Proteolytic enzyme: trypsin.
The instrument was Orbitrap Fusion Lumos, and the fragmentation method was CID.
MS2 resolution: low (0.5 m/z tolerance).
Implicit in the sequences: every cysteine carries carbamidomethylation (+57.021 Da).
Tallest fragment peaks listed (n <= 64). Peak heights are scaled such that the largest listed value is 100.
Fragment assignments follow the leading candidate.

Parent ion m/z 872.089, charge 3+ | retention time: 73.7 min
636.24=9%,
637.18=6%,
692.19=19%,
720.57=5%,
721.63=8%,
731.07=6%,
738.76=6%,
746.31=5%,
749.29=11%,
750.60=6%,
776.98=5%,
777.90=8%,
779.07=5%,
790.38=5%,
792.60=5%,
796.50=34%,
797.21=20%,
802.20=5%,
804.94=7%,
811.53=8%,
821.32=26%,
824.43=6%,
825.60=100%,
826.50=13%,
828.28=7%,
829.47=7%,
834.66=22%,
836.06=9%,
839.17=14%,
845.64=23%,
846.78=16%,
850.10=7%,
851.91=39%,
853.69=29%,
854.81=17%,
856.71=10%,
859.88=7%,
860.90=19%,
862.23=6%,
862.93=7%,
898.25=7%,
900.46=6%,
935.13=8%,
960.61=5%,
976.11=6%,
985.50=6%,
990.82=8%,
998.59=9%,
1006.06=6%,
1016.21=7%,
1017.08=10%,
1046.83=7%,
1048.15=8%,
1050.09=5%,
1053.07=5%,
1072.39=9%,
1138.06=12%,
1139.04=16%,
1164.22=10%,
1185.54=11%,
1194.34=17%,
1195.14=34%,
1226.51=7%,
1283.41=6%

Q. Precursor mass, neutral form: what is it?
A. The m/z less the proton mass (1.00728), all multiplied by 3, is 2613.245 Da.

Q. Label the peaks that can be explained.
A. {"y5": 636.24, "y11²⁺": 692.19, "y6 or y12²⁺": 749.29, "y20³⁺": 834.66, "y18²⁺": 1138.06}

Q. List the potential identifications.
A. LLLDQNYKEDVCMDKLESCLK
Reliability: 99%

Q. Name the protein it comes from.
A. Uncharacterized protein (PIBRA_LOCUS2460, A0A9P0T8Q3, Pieris brassicae), residues 64 to 84; it is shared, with other genes numbering 1.

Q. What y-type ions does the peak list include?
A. y5, y11, y18 and y20.